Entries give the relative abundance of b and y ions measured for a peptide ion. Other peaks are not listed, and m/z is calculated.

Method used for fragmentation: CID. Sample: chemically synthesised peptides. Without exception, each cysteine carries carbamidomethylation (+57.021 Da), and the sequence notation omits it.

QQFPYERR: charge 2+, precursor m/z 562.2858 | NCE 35
175.119 29 y1+
257.124 11 b2+
312.167 2 y4++
331.220 100 y2+
360.693 14 y5++
404.193 22 b3+
434.227 33 y6++
460.263 5 y3+
475.230 14 b7++
498.257 19 y7++
501.246 5 b4+
623.326 6 y4+
664.309 3 b5+
720.379 32 y5+
793.352 35 b6+
867.447 19 y6+
949.453 27 b7+
995.506 2 y7+

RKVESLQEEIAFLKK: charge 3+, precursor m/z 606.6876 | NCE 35
257.161 9 b4++
268.184 4 y4++
275.208 23 y2+
285.203 5 b2+
300.677 3 b5++
303.702 2 y5++
357.219 14 b6++
360.244 6 y6++
384.272 25 b3+
388.292 22 y3+
421.248 24 b7++
424.766 5 y7++
485.769 32 b8++
489.287 20 y8++
513.314 40 b4+
535.360 78 y4+
550.291 67 b9++
553.316 31 y9++
600.346 6 b5+
606.397 1 y5+
606.833 1 b10++
642.351 38 b11++
653.374 29 y11++
713.430 75 b6+
715.886 54 b12++
717.896 6 y12++
719.481 100 y6+
767.430 8 y13++
772.428 94 b13++
831.477 22 y14++
836.475 83 b14++
841.489 42 b7+
848.524 75 y7+
970.532 17 b8+
977.567 89 y8+
1099.574 11 b9+
1105.625 16 y9+
1212.658 3 b10+
1218.709 1 y10+
1283.695 4 b11+
1305.741 1 y11+
1430.764 4 b12+
1543.848 2 b13+

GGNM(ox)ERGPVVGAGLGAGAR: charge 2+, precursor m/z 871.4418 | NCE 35
303.178 2 y3+
365.204 2 y9++
374.215 3 y4+
376.129 2 b4+
414.738 4 y10++
431.236 5 y5+
457.711 1 b9++
464.272 1 y11++
505.171 1 b5+
507.245 2 b10++
541.309 3 y13++
544.320 5 y6+
601.342 19 y7+
619.360 100 y14++
656.327 3 b14++
661.272 17 b6+
672.379 9 y8+
683.881 14 y15++
684.838 2 b15++
718.294 8 b7+
720.357 1 b16++
729.400 53 y9+
748.867 3 b17++
757.399 12 y16++
784.386 3 b18++
814.420 12 y17++
815.346 2 b8+
828.469 30 y10+
842.931 21 y18++
914.415 9 b9+
927.537 4 y11+
1013.483 15 b10+
1024.590 27 y12+
1070.505 4 b11+
1081.611 78 y13+
1141.542 11 b12+
1198.563 4 b13+
1237.712 1 y14+
1311.647 7 b14+
1366.755 1 y15+
1368.669 7 b15+
1439.706 6 b16+
1496.727 1 b17+
1567.765 14 b18+

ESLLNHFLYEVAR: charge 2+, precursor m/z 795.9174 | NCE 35
246.156 4 y2+
330.166 6 b3+
345.224 14 y3+
421.214 1 b7++
443.250 3 b4+
449.245 1 y7++
474.267 17 y4+
517.775 16 y8++
557.293 10 b5+
574.796 25 y9++
623.809 3 b10++
631.338 34 y10++
637.330 45 y5+
673.343 1 b11++
687.880 40 y11++
694.352 29 b6+
708.862 2 b12++
731.396 23 y12++
750.414 63 y6+
841.420 18 b7+
897.483 100 y7+
954.504 13 b8+
1034.542 89 y8+
1117.568 11 b9+
1148.585 69 y9+
1246.610 14 b10+
1261.669 10 y10+
1345.679 7 b11+
1374.753 1 y11+
1416.716 8 b12+

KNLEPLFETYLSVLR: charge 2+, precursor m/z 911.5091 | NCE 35
288.203 1 y2+
356.229 1 b3+
387.271 1 y3+
426.253 1 y7++
474.303 3 y4+
485.272 8 b4+
486.263 1 b8++
564.308 1 y9++
582.325 1 b5+
587.388 2 y5+
618.319 1 b10++
669.377 4 y11++
674.861 1 b11++
695.409 2 b6+
733.898 1 y12++
750.451 4 y6+
767.911 1 b13++
790.440 1 y13++
824.453 1 b14++
842.477 4 b7+
847.462 1 y14++
851.499 10 y7+
971.520 3 b8+
980.541 12 y8+
1072.567 1 b9+
1127.609 12 y9+
1235.631 1 b10+
1240.694 3 y10+
1337.746 100 y11+
1348.715 2 b11+
1435.747 1 b12+
1466.789 10 y12+
1534.815 1 b13+
1579.873 8 y13+
1647.899 1 b14+
1693.916 5 y14+

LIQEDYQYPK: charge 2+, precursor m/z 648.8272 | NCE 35
227.175 9 b2+
244.166 18 y2+
355.234 11 b3+
407.193 24 y6++
407.229 24 y3+
484.277 5 b4+
535.287 5 y4+
535.743 100 y8++
592.285 9 y9++
599.304 9 b5+
698.351 13 y5+
762.367 5 b6+
813.378 18 y6+
890.425 15 b7+
942.420 40 y7+
1053.489 29 b8+
1070.479 50 y8+
1150.542 1 b9+
1183.563 1 y9+

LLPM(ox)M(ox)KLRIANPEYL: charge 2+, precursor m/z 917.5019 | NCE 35
295.165 3 y2+
324.228 1 b3+
424.208 1 y3+
430.243 1 b7++
471.264 1 b4+
488.267 1 y8++
508.293 1 b8++
521.261 36 y4+
544.809 5 y9++
600.354 1 b10++
608.856 1 y10++
618.299 2 b5+
635.304 9 y5+
657.375 21 b11++
682.374 1 y11++
705.902 1 b12++
746.394 1 b6+
770.423 15 b13++
804.418 100 y13++
819.425 2 y7+
851.955 25 b14++
859.478 4 b7+
860.960 3 y14++
975.526 6 y8+
1015.579 3 b8+
1088.610 6 y9+
1128.663 5 b9+
1199.700 13 b10+
1216.705 2 y10+
1313.743 45 b11+
1363.740 1 y11+
1410.796 1 b12+
1510.776 1 y12+
1539.839 1 b13+
1607.828 2 y13+

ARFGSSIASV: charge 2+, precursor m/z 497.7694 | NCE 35
205.118 42 y2+
228.146 4 b2+
260.137 1 b5++
276.155 16 y3+
303.653 1 b6++
360.195 4 b7++
375.214 1 b3+
389.239 3 y4+
395.714 18 b8++
432.235 2 b4+
439.230 100 b9++
462.251 1 y9++
476.271 2 y5+
519.267 5 b5+
563.304 1 y6+
606.299 8 b6+
620.325 1 y7+
719.383 61 b7+
767.393 6 y8+
790.421 90 b8+
877.453 22 b9+
923.495 1 y9+

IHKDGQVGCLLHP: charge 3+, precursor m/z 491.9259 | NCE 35
190.126 2 b3++
240.152 2 y4++
251.150 30 b2+
253.130 7 y2+
276.150 3 b5++
320.168 2 y5++
340.180 3 b6++
366.214 3 y3+
379.245 9 b3+
389.714 19 b7++
398.213 7 y7++
418.225 11 b8++
462.242 5 y8++
479.298 17 y4+
498.240 2 b9++
548.266 1 y10++
551.294 3 b5+
554.782 13 b10++
611.324 24 b11++
612.314 69 y11++
639.328 10 y5+
679.854 100 b12++
680.843 46 y12++
696.350 37 y6+
778.421 4 b7+
795.418 9 y7+
835.442 2 b8+
980.498 1 y9+
1095.525 1 y10+
1108.557 6 b10+

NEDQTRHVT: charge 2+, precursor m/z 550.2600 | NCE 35
219.134 3 y2+
244.093 5 b2+
307.174 1 y5++
356.193 3 y3+
359.120 3 b3+
371.204 5 y6++
428.717 11 y7++
441.197 56 b7++
487.178 7 b4+
490.731 100 b8++
493.239 9 y8++
512.294 11 y4+
588.226 2 b5+
613.342 5 y5+
741.400 7 y6+
744.327 8 b6+
856.427 9 y7+
881.386 18 b7+
980.454 4 b8+

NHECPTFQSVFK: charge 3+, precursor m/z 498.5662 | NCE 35
147.113 3 y1+
197.128 10 y3++
240.644 1 y4++
252.109 7 b2+
271.095 2 b4++
294.181 13 y2+
304.674 4 y5++
319.621 2 b5++
370.145 100 b6++
378.208 25 y6++
381.152 3 b3+
393.250 8 y3+
428.732 35 y7++
443.679 39 b7++
477.258 30 y8++
480.282 69 y4+
507.709 7 b8++
541.182 27 b4+
551.225 12 b9++
557.273 5 y9++
600.759 14 b10++
608.340 57 y5+
674.293 32 b11++
690.324 14 y11++
739.283 16 b6+
755.409 64 y6+
856.456 15 y7+
886.351 3 b7+
953.509 1 y8+
1014.410 1 b8+
1101.442 1 b9+
1200.510 1 b10+